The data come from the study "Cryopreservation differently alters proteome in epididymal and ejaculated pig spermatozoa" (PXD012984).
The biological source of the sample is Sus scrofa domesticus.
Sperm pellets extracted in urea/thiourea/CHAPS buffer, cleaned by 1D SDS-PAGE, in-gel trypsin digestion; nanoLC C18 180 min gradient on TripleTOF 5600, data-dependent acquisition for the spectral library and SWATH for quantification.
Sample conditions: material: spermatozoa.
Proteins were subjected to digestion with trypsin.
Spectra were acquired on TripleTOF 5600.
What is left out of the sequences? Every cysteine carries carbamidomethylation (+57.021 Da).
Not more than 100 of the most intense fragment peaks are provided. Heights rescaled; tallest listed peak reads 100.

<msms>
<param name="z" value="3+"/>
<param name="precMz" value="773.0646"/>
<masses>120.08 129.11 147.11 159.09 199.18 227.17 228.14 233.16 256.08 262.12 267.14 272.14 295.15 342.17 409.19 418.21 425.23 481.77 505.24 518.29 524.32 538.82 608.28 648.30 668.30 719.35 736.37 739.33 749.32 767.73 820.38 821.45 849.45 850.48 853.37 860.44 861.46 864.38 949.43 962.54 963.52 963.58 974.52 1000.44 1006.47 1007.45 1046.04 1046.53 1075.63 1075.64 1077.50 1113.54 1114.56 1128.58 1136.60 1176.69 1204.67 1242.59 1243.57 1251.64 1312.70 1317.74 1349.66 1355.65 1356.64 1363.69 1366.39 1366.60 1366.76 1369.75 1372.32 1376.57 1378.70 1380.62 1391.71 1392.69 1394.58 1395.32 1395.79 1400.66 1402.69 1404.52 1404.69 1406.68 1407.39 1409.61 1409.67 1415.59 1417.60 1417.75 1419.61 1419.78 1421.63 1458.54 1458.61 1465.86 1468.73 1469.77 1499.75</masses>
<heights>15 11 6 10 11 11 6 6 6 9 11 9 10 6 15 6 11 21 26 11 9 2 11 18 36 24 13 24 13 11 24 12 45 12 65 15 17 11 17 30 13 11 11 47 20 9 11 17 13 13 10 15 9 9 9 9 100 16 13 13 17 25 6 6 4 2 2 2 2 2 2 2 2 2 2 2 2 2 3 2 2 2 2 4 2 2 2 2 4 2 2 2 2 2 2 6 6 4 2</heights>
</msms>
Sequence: IIAHREEIIEIFNAYSENR
P(correct): 0.90
Close rivals: nothing close
Calculated monoisotopic mass: 2316.1862 Da
Intensity explained: 46%
Cleavages seen: 11 of 18
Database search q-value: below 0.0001
Protein's organism: Sus scrofa
What each peak is: 120.08 = imm F, 199.18 = a2, 227.17 = b2, 418.21 = y3, 425.23 = b7^2+, 481.77 = b8^2+, 505.24 = y4, 668.30 = y5, 739.33 = y6, 849.45 = b7, 853.37 = y7, 962.54 = b8, 1000.44 = y8, 1075.63 = b9, 1113.54 = y9, 1204.67 = b10, 1242.59 = y10, 1317.74 = b11, 1355.65 = y11, 1468.73 = y12